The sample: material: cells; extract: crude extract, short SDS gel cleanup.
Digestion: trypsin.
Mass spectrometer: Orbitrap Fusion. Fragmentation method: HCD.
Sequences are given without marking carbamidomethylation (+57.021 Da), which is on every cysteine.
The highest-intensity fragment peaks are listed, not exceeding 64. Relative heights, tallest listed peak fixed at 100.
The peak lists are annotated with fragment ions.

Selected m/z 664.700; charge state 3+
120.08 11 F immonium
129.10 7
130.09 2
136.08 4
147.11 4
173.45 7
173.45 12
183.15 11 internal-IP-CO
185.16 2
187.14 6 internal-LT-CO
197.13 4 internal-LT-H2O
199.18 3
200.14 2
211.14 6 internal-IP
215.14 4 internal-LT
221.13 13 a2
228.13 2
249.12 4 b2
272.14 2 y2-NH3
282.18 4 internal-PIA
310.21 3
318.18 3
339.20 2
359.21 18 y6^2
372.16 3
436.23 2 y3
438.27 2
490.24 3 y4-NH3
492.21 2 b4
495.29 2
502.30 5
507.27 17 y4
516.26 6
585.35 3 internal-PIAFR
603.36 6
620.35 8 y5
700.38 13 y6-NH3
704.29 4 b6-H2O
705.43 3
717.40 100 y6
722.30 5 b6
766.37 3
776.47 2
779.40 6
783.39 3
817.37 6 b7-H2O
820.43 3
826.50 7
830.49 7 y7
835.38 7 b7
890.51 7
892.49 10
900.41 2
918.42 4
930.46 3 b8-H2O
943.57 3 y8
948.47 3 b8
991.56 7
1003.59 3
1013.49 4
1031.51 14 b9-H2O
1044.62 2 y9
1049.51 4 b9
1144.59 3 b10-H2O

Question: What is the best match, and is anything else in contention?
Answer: TFDQTELLTLIPIAFRN (secure)

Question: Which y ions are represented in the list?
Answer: y3, y4, y5, y6, y7, y8 and y9.

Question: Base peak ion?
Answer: It is y6 at m/z 717.40: the last 6 residues (PIAFRN), charge 1+.